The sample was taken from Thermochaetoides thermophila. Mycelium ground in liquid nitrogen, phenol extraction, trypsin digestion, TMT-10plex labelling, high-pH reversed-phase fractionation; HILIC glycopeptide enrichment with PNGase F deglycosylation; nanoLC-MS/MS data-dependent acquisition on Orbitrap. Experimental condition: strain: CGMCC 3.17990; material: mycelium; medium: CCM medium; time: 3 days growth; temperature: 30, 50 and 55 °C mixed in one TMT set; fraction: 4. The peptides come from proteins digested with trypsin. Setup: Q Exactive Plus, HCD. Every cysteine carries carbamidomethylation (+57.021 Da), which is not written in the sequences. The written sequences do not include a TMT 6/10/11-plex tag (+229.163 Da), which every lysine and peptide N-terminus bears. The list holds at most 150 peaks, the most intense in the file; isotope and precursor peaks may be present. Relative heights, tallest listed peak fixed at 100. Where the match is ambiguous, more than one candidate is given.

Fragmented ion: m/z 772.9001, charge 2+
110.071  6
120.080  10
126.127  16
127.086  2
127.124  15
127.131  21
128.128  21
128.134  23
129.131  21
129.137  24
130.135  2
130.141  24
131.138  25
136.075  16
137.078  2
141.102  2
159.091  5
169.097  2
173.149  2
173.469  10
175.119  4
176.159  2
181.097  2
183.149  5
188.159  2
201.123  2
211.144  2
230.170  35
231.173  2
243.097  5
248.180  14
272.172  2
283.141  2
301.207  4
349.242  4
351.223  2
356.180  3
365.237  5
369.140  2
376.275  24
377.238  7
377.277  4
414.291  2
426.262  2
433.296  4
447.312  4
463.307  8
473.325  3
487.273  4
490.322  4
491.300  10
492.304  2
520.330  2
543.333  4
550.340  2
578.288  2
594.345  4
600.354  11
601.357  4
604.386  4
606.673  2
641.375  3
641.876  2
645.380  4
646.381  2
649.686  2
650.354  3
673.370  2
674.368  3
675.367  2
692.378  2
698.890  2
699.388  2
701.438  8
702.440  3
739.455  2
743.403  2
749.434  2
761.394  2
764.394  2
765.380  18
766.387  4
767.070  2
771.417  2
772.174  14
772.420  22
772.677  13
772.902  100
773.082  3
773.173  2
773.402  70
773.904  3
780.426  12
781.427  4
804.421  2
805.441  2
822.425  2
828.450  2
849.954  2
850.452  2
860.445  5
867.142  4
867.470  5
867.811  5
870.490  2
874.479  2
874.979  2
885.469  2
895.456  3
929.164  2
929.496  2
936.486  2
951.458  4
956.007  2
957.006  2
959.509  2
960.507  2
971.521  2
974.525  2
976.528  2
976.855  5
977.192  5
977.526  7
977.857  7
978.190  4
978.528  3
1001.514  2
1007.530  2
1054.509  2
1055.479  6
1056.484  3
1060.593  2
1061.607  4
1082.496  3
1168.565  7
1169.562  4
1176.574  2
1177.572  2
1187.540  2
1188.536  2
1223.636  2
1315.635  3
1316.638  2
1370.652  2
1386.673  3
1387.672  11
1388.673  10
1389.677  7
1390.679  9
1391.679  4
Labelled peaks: 376.275 = y1, 463.307 = y2, 594.345 = y3, 780.426 = y4, 895.456 = y5, 1055.479 = y6, 1168.565 = y7, 377.238 = b1, 490.322 = b2, 650.354 = b3, 765.380 = b4, 951.458 = b5, 1082.496 = b6, 349.242 = a1, 1054.509 = a6, 764.394 = parent-17^2, 772.902 = parent^2, 120.080 = Imm-F, 159.091 = Imm-W, 230.170 = tag ion, 126.127 = reporter ion, 127.124 = reporter ion, 127.131 = reporter ion, 128.128 = reporter ion, 128.134 = reporter ion, 129.131 = reporter ion, 129.137 = reporter ion, 130.135 = reporter ion, 130.141 = reporter ion, 131.138 = reporter ion, 231.173 = tag ion+i, 377.277 = y1+i, 766.387 = b4+i, 773.402 = parent^2+i, 773.904 = parent^2+2i, 781.427 = y4+i, 1056.484 = y6+i, 1169.562 = y7+i
Possible peptides:
  FLCDWMSK	99%
Mods: only the fixed ones
Monoisotopic mass: 1543.7933 Da
Precursor mass error: -4.9 ppm
Share of listed intensity explained: 57%
Bond coverage: 7 of 7
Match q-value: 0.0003
Observed mass: 1543.786 Da
Residues whose order the peaks leave open: none